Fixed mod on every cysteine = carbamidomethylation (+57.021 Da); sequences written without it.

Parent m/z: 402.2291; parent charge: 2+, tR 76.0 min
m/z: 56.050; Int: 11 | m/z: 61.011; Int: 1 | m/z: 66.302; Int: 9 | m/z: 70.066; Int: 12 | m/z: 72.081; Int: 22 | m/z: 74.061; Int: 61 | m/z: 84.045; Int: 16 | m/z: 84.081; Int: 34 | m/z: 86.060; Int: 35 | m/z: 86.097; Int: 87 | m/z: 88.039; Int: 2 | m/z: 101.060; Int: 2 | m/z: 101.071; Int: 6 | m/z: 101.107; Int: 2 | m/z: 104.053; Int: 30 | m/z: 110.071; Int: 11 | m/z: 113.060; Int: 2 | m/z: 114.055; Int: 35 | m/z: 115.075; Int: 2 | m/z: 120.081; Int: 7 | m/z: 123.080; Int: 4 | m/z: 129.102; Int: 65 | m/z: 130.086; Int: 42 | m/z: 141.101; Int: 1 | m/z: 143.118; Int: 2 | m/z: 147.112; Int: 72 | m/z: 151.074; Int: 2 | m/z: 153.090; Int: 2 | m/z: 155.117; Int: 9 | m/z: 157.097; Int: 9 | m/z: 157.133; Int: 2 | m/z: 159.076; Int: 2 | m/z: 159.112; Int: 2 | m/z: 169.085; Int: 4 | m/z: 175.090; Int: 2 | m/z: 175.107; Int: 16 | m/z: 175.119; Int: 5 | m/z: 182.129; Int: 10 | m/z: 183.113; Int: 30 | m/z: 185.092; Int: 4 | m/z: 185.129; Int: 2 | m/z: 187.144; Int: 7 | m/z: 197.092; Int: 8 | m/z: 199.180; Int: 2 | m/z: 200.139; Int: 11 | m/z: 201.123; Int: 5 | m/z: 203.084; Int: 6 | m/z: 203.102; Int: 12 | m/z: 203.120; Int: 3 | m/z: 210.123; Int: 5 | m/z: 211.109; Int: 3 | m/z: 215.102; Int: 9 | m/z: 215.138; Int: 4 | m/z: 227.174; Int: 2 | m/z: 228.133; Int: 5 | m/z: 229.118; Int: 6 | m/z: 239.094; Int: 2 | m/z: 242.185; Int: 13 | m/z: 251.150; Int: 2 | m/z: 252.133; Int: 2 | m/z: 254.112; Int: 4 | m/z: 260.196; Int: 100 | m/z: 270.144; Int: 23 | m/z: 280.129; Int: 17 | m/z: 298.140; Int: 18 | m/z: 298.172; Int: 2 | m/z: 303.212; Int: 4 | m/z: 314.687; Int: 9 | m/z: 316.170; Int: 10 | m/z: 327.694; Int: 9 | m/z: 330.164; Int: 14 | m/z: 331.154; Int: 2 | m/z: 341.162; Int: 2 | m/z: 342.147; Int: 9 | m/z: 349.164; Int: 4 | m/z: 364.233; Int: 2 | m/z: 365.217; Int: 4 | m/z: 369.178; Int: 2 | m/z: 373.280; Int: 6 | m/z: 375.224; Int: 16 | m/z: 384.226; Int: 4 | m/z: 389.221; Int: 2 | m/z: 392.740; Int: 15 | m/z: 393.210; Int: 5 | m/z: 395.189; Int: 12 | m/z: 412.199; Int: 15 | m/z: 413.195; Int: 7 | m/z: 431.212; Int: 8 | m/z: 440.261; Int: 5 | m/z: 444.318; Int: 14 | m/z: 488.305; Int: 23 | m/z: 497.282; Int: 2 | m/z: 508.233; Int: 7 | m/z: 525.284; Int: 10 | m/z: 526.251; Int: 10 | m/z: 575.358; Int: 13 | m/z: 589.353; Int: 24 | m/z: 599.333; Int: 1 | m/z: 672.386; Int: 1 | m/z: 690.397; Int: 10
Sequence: (ac)-ATTLDLK 0.99
PTMs: acetylation on the N-terminus
Calculated mass: 802.4436 Da
Matched intensity: 61%
Neutral mass: 802.444 Da
Assignments: 147.11: y1 | 260.20: y2 | 375.22: y3 | 488.31: y4 | 589.35: y5 | 690.40: y6 | 114.06: b1 | 215.10: b2 | 129.10: y1-H2O | 130.09: y1-NH3 | 242.19: y2-H2O | 672.39: y6-H2O | 197.09: b2-H2O | 298.14: b3-H2O | 526.25: b5-H2O | 86.06: a1 | 175.11: internal-TT-CO | 185.09: internal-TT-H2O | 187.14: internal-TL-CO | 201.12: internal-LD-CO | 203.10: internal-TT | 215.14: internal-TL | 229.12: internal-LD | 330.16: internal-TLD | 431.21: internal-TTLD | 74.06: immonium T | 84.08: immonium K-NH3 | 86.10: immonium L/I | 88.04: immonium D | 101.11: immonium K

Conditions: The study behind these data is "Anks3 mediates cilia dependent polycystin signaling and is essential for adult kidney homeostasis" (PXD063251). The biological material was derived from Mus musculus. Anti-Anks3 immunoprecipitation with Protein G magnetic beads; SDS-PAGE, 75 kDa band excised, in-gel reduction, alkylation and trypsin digestion; nanoACQUITY C18 nanoLC, Orbitrap HCD MS/MS, label-free quantitation, triplicate injections. Sample details: strain: Pkd1 flox/flox; Pax8rtTA; TetOCre; material: primary kidney cell culture; extract: anti-Anks3 immunoprecipitate, 75 kDa gel band. Peptides were generated by digestion with trypsin. The spectra were recorded on Q Exactive Plus.